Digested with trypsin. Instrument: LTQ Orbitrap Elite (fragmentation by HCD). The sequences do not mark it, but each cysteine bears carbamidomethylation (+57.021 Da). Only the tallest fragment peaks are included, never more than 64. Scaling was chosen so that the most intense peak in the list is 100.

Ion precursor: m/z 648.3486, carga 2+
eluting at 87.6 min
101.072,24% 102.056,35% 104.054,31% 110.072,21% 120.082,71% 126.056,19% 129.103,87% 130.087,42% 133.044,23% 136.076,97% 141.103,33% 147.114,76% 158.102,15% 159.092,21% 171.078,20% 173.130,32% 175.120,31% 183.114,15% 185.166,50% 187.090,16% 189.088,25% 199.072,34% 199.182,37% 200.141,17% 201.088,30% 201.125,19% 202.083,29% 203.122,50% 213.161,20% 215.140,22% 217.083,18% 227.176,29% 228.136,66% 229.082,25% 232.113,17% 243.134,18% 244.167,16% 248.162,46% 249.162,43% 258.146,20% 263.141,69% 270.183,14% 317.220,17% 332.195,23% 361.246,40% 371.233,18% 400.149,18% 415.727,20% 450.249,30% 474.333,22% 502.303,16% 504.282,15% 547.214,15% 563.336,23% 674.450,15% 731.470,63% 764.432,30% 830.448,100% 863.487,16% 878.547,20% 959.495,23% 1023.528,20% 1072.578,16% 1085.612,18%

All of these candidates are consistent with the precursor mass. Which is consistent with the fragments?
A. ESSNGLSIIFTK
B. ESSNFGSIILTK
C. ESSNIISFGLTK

B fits best.

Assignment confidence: 0.99
Fragment assignments: 147.114 (y1) | 248.162 (y2) | 361.246 (y3) | 474.333 (y4) | 674.450 (y6) | 731.470 (y7) | 878.547 (y8) | 217.083 (b2) | 129.103 (y1-H2O) | 130.087 (y1-NH3) | 199.072 (b2-H2O) | 400.149 (b4-H2O) | 547.214 (b5-H2O) | 102.056 (a1) | 189.088 (a2) | 258.146 (int GSI) | 371.233 (int GSII) | 120.082 (Imm-F)